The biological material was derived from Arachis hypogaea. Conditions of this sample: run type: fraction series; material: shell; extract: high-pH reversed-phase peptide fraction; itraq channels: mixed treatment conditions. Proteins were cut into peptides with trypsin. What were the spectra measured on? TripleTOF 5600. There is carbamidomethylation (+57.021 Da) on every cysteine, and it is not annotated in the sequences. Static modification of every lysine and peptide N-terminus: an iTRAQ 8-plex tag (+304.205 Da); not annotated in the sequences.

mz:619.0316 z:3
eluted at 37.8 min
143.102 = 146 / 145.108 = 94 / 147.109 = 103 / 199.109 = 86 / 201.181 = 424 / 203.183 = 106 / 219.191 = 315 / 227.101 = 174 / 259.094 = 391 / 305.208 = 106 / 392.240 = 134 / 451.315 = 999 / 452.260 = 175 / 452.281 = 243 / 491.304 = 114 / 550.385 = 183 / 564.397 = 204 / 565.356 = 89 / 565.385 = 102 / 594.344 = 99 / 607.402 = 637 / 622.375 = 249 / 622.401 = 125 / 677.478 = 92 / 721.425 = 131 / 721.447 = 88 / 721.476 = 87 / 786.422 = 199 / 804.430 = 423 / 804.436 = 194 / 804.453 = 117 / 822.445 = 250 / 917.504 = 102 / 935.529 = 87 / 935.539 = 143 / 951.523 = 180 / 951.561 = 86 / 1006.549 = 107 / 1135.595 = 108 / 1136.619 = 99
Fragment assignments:
y1 +K: 451.32
y2 +V: 550.39
y3 +G: 607.40
b1 +S: 392.24
b2 +V: 491.30
b5 +ETT: 822.45
b6 +L: 935.54
b7 +A: 1006.55
b8 +E: 1135.60
y6-17^2: 452.28
b5-18: 804.44
b6-18: 917.50
whole tag: 305.21
Top hit: SVETTLAELGVK (confidence 0.99)
Modifications: only the fixed ones | Chemical formula: C68[13C]14H143N19[15N]2O26 | Matched intensity: 43% | Bond coverage: 9 of 11 | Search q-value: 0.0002 | Measured neutral mass: 1854.073 Da